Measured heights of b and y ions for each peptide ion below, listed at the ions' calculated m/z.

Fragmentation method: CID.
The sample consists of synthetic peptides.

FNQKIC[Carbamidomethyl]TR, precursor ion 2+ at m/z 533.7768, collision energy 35
175.1190 46 y1
262.1186 171 b2
275.1443 4 y4++
276.1666 80 y2
316.1818 2 b5++
339.1918 18 y5++
390.1772 128 b3
396.1971 16 b6++
403.2211 83 y6++
436.1973 659 y3
460.2426 239 y7++
518.2722 103 b4
549.2814 999 y4
631.3562 180 b5
677.3763 608 y5
791.3868 30 b6
805.4349 351 y6
892.4346 30 b7
919.4778 16 y7

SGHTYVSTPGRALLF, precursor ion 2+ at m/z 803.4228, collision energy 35
279.1703 7 y2
282.1197 19 b3
383.1674 48 b4
387.2371 2 y7++
392.2544 5 y3
417.1931 3 b8++
463.2915 11 y4
481.2769 5 y9++
494.2302 8 b10++
546.2307 100 b5
572.2807 23 b11++
607.7993 161 b12++
619.3926 57 y5
645.2991 202 b6
662.8666 26 y12++
664.3413 507 b13++
676.4141 18 y6
720.8834 999 b14++
731.3961 314 y13++
732.3311 94 b7
759.9068 33 y14++
773.4669 381 y7
833.3788 110 b8
874.5145 134 y8
930.4316 8 b9
961.5466 405 y9
987.4531 8 b10
1060.6150 266 y10
1143.5542 25 b11
1214.5913 15 b12
1223.6783 136 y11
1324.7260 95 y12
1327.6753 30 b13
1440.7594 3 b14

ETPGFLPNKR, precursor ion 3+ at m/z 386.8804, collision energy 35
152.1106 1 y2++
175.1190 61 y1
209.1321 1 y3++
231.0975 29 b2
257.6584 37 y4++
303.2139 3 y2
314.2005 999 y5++
328.1503 2 b3
387.7347 1 y6++
416.2454 183 y7++
417.2568 8 y3
464.7718 656 y8++
492.7611 3 b9++
514.3096 372 y4
515.2957 116 y9++
532.2402 2 b5
627.3937 6 y5
742.3770 1 b7

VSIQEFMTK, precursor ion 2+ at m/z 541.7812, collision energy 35
187.1077 116 b2
248.1605 108 y2
300.1918 37 b3
328.1596 3 y5++
379.2010 130 y3
392.1889 15 y6++
428.2504 119 b4
448.7310 999 y7++
492.2469 78 y8++
526.2694 251 y4
557.2930 62 b5
655.3120 485 y5
704.3614 68 b6
783.3705 779 y6
835.4019 77 b7
896.4546 554 y7
936.4495 35 b8
983.4866 278 y8

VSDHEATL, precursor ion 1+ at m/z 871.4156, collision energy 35
302.1347 11 b3
304.1867 4 y3
433.2293 6 y4
439.1936 136 b4
568.2361 619 b5
570.2882 161 y5
639.2733 999 b6
685.3151 68 y6
740.3210 938 b7
772.3472 33 y7

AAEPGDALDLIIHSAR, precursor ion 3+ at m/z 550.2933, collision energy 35
175.1190 1 y1
235.6271 1 y4++
246.1561 1 y2
272.1241 44 b3
292.1692 1 y5++
333.1881 2 y3
348.7112 4 y6++
369.1768 1 b4
405.2532 6 y7++
426.1983 1 b5
462.7667 27 y8++
470.2470 4 y4
519.3087 32 y9++
541.2253 2 b6
554.8273 10 y10++
583.3311 5 y5
612.2624 8 b7
612.3408 8 y11++
640.8515 35 y12++
658.8459 1 b13++
689.3779 999 y13++
696.4152 2 y6
725.3464 1 b8
737.8804 1 b15++
753.8992 189 y14++
789.4177 14 y15++
809.4992 2 y7
840.3734 1 b9
924.5261 1 y8
953.4575 1 b10
1037.6102 1 y9
1066.5415 1 b11
1108.6473 1 y10
1223.6743 1 y11

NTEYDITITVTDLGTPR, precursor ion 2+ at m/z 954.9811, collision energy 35
272.1717 75 y2
345.1405 26 b3
373.2194 393 y3
430.2408 280 y4
480.2614 15 y9++
508.2038 55 b4
543.3250 431 y5
587.3273 16 y11++
623.2308 117 b5
658.3519 433 y6
701.3828 48 y13++
736.3148 274 b6
759.3995 999 y7
782.9145 11 y14++
837.3625 208 b7
847.4358 30 y15++
858.4680 484 y8
950.4465 12 b8
959.5156 322 y9
1051.4943 163 b9
1072.5997 440 y10
1150.5626 111 b10
1173.6473 844 y11
1251.6104 169 b11
1286.7314 146 y12
1366.6372 123 b12
1401.7584 147 y13
1479.7213 172 b13
1536.7428 427 b14
1564.8217 101 y14
1637.7905 260 b15
1693.8643 26 y15
1734.8433 8 b16

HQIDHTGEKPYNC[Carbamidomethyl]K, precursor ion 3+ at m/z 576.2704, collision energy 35
266.1248 226 b2
307.1435 66 y2
316.1510 49 b5++
341.1549 31 y5++
366.6748 66 b6++
379.2088 33 b3
395.1855 25 b7++
405.2024 75 y6++
421.1864 43 y3
459.7068 169 b8++
469.7237 3 y7++
494.2358 377 b4
498.2344 100 y8++
523.7543 408 b9++
548.7582 175 y9++
584.2497 32 y4
617.2877 598 y10++
631.2947 157 b5
653.8124 42 b11++
674.8011 125 y11++
681.3025 827 y5
710.8339 94 b12++
731.3432 999 y12++
732.3423 175 b6
789.3638 21 b7
790.8492 119 b13++
795.3725 692 y13++
809.3975 96 y6
918.4064 125 b8
938.4400 29 y7
995.4615 124 y8
1046.5013 16 b9
1096.5092 36 y9
1233.5681 8 y10
1348.5950 4 y11

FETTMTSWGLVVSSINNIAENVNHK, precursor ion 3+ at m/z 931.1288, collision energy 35
277.1183 58 b2
284.1717 5 y2
306.1666 5 y5++
370.6879 2 y6++
378.1660 68 b3
398.2146 16 y3
406.2065 3 y7++
462.7485 18 y8++
479.2137 27 b4
497.2831 20 y4
610.2542 72 b5
611.3260 51 y5
633.3335 17 y11++
676.8495 47 y12++
711.3018 35 b6
720.3655 98 y13++
740.3686 20 y6
798.3339 41 b7
811.4057 82 y7
924.4897 5 y8
984.4131 33 b8
1038.5327 25 y9
1041.4346 999 b9
1152.5756 35 y10
1154.5187 48 b10
1253.5870 33 b11
1265.6597 26 y11
1323.1368 35 b24++
1352.6555 23 b12
1352.6917 23 y12
1439.6875 10 b13
1439.7238 10 y13
1637.8606 1 y15

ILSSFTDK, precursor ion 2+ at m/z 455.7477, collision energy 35
227.1754 526 b2
255.6316 1 y4++
262.1397 6 y2
299.1476 1 y5++
314.2074 41 b3
342.6636 5 y6++
363.1874 13 y3
399.2056 9 y7++
401.2395 4 b4
510.2558 26 y4
548.3079 5 b5
597.2878 76 y5
649.3555 7 b6
684.3199 999 y6
764.3825 11 b7
797.4039 119 y7